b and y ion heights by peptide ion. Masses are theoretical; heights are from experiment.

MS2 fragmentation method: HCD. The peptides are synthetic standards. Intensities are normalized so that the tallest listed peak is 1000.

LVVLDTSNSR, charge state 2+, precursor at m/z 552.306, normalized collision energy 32
-----
- [175.1190, 148] (y1)
- [213.1598, 1000] (b2)
- [312.2282, 266] (b3)
- [376.1939, 211] (y3)
- [396.6960, 21] (y7 2+)
- [446.2302, 53] (y8 2+)
- [463.2259, 160] (y4)
- [495.7644, 35] (y9 2+)
- [564.2736, 376] (y5)
- [679.3005, 735] (y6)
- [792.3846, 682] (y7)
- [891.4531, 844] (y8)
- [990.5214, 65] (y9)
-----

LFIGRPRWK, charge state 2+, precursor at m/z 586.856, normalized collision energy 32
-----
- [147.1128, 73] (y1)
- [261.1598, 59] (b2)
- [333.1921, 14] (y2)
- [420.7638, 52] (b7 2+)
- [456.7800, 13] (y7 2+)
- [587.3664, 1000] (b5)
- [799.4686, 11] (y6)
-----

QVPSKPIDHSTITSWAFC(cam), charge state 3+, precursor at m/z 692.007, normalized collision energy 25
-----
- [179.0485, 1000] (y1)
- [228.1343, 152] (b2)
- [325.1870, 40] (b3)
- [326.1169, 738] (y2)
- [397.1540, 58] (y3)
- [702.8777, 40] (b13 2+)
- [746.3937, 144] (b14 2+)
- [839.4334, 102] (b15 2+)
- [874.9520, 348] (b16 2+)
- [923.9432, 57] (y16 2+)
- [948.4861, 126] (b17 2+)
-----